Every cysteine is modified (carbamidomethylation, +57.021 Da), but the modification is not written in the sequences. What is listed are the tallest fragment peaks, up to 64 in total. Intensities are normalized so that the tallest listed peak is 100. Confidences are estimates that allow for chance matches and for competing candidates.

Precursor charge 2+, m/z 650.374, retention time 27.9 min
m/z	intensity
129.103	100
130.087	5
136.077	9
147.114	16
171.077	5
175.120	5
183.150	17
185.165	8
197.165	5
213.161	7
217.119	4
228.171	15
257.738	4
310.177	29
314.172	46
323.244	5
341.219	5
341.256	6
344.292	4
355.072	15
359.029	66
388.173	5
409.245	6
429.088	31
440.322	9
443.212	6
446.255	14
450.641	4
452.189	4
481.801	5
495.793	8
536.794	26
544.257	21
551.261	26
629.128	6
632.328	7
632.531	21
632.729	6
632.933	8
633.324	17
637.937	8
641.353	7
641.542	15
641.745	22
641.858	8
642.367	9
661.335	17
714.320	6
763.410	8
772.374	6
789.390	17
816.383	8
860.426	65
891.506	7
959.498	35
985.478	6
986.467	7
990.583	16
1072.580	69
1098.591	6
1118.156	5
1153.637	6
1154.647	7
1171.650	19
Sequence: KVLVAQHDVYK (very high)
Modifications: none
Monoisotopic mass: 1298.7347 Da
Intensity explained: 54%
Cleavages seen: 9 of 10
Source protein: Electron transfer flavoprotein subunit alpha, mitochondrial (ETFA, P13804)
Protein positions: 75-85
Species: Homo sapiens
Neutral mass: 1298.733 Da
Stretches of unproven order: H7-D8
Peak assignments: 129.103 y1-H2O | 130.087 y1-NH3 | 136.077 Imm-Y | 147.114 y1 | 185.165 int. VL-CO | 213.161 int. VL | 228.171 b2 | 310.177 y2 | 323.244 b3-H2O | 341.256 b3 | 409.245 y3 | 440.322 b4 | 446.255 b8^2 | 452.189 int. AQHD | 495.793 b9^2 | 536.794 y9^2 | 641.858 precursor-NH3^2 | 661.335 y5 | 789.390 y6 | 860.426 y7 | 891.506 b8 | 959.498 y8 | 990.583 b9 | 1072.580 y9 | 1153.637 b10 | 1154.647 b10 13C | 1171.650 y10

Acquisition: Material from Homo sapiens was analysed. Peptide fragmentation: HCD.